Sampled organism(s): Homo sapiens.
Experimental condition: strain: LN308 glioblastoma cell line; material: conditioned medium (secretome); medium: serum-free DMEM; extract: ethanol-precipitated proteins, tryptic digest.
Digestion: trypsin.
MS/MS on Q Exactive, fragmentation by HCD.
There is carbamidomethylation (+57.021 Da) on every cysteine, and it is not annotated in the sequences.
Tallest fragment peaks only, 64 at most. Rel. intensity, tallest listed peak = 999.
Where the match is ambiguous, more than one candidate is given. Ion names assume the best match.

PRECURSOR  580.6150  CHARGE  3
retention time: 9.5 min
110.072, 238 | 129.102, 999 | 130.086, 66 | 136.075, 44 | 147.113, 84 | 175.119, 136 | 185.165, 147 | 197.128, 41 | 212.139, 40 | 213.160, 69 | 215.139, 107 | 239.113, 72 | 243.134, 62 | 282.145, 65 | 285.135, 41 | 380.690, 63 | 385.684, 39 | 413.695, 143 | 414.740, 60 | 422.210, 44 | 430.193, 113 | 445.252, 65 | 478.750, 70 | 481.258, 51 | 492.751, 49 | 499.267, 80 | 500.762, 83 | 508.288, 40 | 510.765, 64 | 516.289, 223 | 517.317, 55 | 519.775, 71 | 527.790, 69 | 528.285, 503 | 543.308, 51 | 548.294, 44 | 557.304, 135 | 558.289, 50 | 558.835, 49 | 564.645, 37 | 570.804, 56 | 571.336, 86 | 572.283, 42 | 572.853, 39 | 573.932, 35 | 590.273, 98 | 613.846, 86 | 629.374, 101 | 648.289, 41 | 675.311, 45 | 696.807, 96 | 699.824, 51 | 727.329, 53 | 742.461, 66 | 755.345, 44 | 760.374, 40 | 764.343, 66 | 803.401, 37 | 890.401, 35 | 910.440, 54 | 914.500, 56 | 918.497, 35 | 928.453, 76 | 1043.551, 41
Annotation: y1 at 175.119, y5 at 590.273, y6 at 727.329, y7 at 890.401, y12++ at 699.824, y13++ at 764.343, b2 at 213.160, y13-H2O++ at 755.345, a2 at 185.165, H immonium at 110.072, Y immonium at 136.075
Best candidate: VLEAGDKHYHPSCAR
Match probability: 90%
Other contenders: n/a
Elemental formula: C74H114N24O23S
Monoisotopic mass: 1738.8209 Da
Explained intensity: 17%
Bond coverage: 6 of 14
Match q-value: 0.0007
Taxon: Homo sapiens
Observed mass: 1738.823 Da